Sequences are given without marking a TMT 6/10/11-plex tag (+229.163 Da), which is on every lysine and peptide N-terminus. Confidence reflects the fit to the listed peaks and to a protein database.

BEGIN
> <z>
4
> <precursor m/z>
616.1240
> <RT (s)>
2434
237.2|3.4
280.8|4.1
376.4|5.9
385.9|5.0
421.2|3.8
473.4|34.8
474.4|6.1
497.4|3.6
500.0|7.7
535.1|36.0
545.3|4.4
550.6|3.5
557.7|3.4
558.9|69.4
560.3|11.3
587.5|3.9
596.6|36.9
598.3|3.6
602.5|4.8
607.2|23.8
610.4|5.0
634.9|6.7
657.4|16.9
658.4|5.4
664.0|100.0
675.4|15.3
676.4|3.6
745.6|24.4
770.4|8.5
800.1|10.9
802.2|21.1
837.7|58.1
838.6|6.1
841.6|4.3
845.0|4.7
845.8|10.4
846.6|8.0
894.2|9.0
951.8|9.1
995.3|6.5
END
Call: AGGKILTFDQLALDSPK
ID confidence: near certain, 99%
PTMs: only the fixed ones
Calculated monoisotopic mass: 2460.4560 Da
Precursor error: +4.4 ppm
Organism: Homo sapiens
Measured neutral mass: 2460.467 Da
Fragment matches: b12++ 837.7, y2+ 473.4, b10++ 745.6, b11++ 802.2, y4-H2O+ 657.4, y4+ 675.4, y3+ 560.3, y13++ 845.8, b14++ 951.8, b13++ 894.2, y5-H2O+ 770.4, b6++ 500.0, b15++ 995.3, y2+ isotope 474.4, y1+ 376.4, y6-H2O+ 841.6, y3++ 280.8, y4+ isotope 676.4, y2++ 237.2

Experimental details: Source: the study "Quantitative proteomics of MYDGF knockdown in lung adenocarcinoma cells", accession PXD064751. The biological material was derived from Homo sapiens. Digestion was done with trypsin. The measurements used Orbitrap Fusion Lumos as the mass spectrometer and CID for fragmentation. The fragment scans are low resolution (about ±0.5 m/z).